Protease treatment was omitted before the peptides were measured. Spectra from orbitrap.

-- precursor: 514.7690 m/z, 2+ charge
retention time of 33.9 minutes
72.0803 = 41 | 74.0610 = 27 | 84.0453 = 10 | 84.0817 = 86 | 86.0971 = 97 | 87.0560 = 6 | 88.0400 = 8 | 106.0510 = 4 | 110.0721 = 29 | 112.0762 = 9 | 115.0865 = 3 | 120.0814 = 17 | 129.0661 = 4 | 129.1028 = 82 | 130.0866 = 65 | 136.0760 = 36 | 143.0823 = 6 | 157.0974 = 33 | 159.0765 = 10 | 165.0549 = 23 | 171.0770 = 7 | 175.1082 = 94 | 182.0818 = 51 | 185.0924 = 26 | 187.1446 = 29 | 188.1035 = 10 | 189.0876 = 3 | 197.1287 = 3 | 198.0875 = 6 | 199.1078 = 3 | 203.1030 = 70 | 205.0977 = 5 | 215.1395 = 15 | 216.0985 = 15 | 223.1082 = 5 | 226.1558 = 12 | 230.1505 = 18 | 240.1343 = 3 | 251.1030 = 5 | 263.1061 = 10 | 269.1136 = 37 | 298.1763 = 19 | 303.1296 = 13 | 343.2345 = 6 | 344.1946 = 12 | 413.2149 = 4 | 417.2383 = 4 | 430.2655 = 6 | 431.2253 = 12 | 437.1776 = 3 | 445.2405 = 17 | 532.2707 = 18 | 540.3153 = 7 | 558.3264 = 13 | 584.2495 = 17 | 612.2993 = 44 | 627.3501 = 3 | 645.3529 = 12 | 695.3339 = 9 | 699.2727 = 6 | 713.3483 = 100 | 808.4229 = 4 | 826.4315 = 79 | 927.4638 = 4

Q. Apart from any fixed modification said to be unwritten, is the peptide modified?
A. The answer is no.

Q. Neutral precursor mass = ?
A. 1027.523 Da [(m/z − 1.00728) × 2].

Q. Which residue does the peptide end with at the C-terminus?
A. Tyrosine, written Y.

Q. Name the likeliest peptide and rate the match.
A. TTITKSGASY
P(correct): 0.99

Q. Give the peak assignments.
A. y7 = 713.35; Imm-L/I = 86.10; a2 = 175.11; Imm-K-NH3 = 84.08; y8 = 826.43; b2 = 203.10; y1 = 182.08; y6 = 612.30; y2 = 269.11; Imm-Y = 136.08; internal TI-CO = 187.14; a1 = 74.06; b2-H2O = 185.09; b3-H2O = 298.18; internal TK = 230.15; internal SGA = 216.10; internal TI = 215.14; internal SGAS = 303.13; internal KSGA = 344.19; internal AS = 159.08; y7-H2O = 695.33; internal SGA-H2O = 198.09; internal ITKS = 430.27; internal ITK = 343.23; y2-H2O = 251.10; y8-H2O = 808.42; internal GA = 129.07; b4 = 417.24; internal TI-H2O = 197.13